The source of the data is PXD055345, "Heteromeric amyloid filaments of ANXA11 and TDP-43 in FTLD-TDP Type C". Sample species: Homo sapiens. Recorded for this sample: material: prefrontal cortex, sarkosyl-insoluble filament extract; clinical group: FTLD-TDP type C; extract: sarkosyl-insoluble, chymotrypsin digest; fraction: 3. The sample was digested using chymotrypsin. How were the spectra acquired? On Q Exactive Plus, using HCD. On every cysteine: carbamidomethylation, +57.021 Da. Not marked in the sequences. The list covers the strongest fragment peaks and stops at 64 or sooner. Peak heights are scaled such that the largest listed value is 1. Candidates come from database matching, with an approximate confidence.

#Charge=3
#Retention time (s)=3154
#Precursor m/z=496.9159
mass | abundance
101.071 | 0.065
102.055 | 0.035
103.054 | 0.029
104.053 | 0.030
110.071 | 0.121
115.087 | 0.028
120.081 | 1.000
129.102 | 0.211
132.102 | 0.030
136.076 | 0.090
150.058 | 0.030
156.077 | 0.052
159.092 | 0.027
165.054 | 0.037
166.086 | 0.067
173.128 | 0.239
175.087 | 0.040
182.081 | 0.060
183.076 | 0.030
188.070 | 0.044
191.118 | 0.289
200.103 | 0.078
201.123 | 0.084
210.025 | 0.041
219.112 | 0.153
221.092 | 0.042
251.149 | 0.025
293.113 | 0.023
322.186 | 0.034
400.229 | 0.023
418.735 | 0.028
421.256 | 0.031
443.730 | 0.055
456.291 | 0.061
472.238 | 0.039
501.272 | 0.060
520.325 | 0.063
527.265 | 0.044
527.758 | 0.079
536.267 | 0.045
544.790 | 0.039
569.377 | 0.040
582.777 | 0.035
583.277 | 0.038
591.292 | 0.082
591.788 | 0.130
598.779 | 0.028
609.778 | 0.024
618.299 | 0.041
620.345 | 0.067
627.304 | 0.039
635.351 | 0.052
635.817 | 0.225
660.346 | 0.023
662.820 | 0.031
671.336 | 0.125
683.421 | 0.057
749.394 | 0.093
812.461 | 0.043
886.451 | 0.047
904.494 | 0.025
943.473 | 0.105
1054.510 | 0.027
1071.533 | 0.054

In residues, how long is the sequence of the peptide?
13 amino acid residues.

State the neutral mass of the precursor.
(m/z − 1.00728) × 3 = 1487.726 Da.

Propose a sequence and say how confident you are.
{"FAAQQGHNDVVRF": "99%"}

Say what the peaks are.
y1 at 166.086, y2 at 322.186, y3 at 421.256, y4 at 520.325, y5 at 635.351, y6 at 749.394, y7 at 886.451, y7++ at 443.730, y8 at 943.473, y8++ at 472.238, y9 at 1071.533, y9++ at 536.267, y11++ at 635.817, y12++ at 671.336, b2 at 219.112, y9-NH3 at 1054.510, y9-H2O++ at 527.265, y9-NH3++ at 527.758, y10-H2O++ at 591.292, y10-NH3++ at 591.788, y11-NH3++ at 627.304, y12-NH3++ at 662.820, a2 at 191.118, internal AQ at 200.103, Q immonium at 101.071, H immonium at 110.071, F immonium at 120.081

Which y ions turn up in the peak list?
y1, y2, y3, y4, y5, y6, y7, y8, y9, y11 and y12.

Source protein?
Ankyrin repeat domain-containing protein 29 (ANKRD29, Q8N6D5), residues 85 to 97.

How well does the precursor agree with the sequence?
The m/z calculates to 496.9163, so the error is -0.7 ppm.

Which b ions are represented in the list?
b2.